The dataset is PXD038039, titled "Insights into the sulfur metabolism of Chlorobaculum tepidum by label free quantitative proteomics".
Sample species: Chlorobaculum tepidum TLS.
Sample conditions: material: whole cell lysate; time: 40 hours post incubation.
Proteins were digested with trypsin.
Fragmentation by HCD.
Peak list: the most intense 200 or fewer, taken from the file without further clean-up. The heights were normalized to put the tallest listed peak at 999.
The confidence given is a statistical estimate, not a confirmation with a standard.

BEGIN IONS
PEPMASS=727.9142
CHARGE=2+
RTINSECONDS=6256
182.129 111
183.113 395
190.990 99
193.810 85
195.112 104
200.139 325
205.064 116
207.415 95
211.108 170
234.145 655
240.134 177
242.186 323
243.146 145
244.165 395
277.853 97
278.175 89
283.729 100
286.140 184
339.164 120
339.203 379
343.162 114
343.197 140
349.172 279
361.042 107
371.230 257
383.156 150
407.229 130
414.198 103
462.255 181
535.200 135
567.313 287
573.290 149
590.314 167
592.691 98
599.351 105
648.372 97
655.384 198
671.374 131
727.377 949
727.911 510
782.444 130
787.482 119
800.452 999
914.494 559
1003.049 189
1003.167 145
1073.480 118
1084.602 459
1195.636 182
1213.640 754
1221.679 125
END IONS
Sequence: LKEGLNPLQLDSK
Estimated confidence: almost certain
Other contenders: none
PTMs: none
Formula: C64H111N17O21
Calculated mass: 1453.8140 Da
Precursor error: -0.1 ppm
Matched intensity: 57%
Backbone bonds with an ion: 9 of 12
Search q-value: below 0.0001
From protein: Pyruvate flavodoxin/ferrodoxin oxidoreductase (nifJ, Q8KC02)
Order not shown by the fragments: G4-L5, P7-L8, S12-K13
Explained peaks: y2 +SK 234.145, y3 +D 349.172, y4 +L 462.255, y5 +Q 590.314, y7 +PL 800.452, y8 +N 914.494, y10 +GL 1084.602, y11 +E 1213.640, y12++ +K 671.374, b2 +LK 242.186, b3 +E 371.230, b6 +GLN 655.384, b11 1221.679, y5-NH3 573.290, y6-H2O++ 343.197, y7-H2O 782.444, y11-H2O 1195.636, precursor++ 727.911, int. PLQ 339.203, int. EGLN 414.198, int. PLQLD 567.313